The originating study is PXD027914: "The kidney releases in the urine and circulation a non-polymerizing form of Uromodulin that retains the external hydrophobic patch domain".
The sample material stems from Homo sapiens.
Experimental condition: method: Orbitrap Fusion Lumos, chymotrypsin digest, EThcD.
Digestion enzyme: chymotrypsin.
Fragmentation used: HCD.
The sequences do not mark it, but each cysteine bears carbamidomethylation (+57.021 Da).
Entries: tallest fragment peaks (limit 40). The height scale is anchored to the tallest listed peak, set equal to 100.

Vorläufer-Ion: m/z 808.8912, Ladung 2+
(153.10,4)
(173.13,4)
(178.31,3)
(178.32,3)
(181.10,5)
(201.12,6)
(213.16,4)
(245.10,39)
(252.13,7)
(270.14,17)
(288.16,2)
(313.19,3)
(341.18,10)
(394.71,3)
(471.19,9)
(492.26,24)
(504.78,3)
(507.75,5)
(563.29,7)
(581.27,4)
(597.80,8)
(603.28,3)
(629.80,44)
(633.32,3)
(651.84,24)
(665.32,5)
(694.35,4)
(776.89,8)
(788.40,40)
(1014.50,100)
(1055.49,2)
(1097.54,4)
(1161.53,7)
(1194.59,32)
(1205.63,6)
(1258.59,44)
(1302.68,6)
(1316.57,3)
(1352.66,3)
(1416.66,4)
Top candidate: VTSAPM[Oxidation]PEPQAPGRY
Confidence: near certain
Molecular formula: C70H109N19O23S | Precursor mass error: +0.9 ppm | Intensity explained: 85% | Bonds covered: 8 of 14 | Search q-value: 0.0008 | Stretches of unproven order: V1-T2, P7-E8, P9-Q10, P12-Y15
Labelled peaks: a2 173.13, b2 201.12, PM[Oxidation] internal 245.10, b3-18 270.14, b3 288.16, b4-18 341.18, y7(2+) 394.71, PM[Oxidation]PE internal 471.19, y4 492.26, y9(2+) 507.75, y5 563.29, y10(2+) 581.27, y11-64(2+) 597.80, b6 603.28, y11(2+) 629.80, y12-64(2+) 633.32, y12(2+) 665.32, precursor-64(2+) 776.89, y7 788.40, y9 1014.50, y10-64 1097.54, y10 1161.53, y11-64 1194.59, y11 1258.59, y13-64 1352.66, y13 1416.66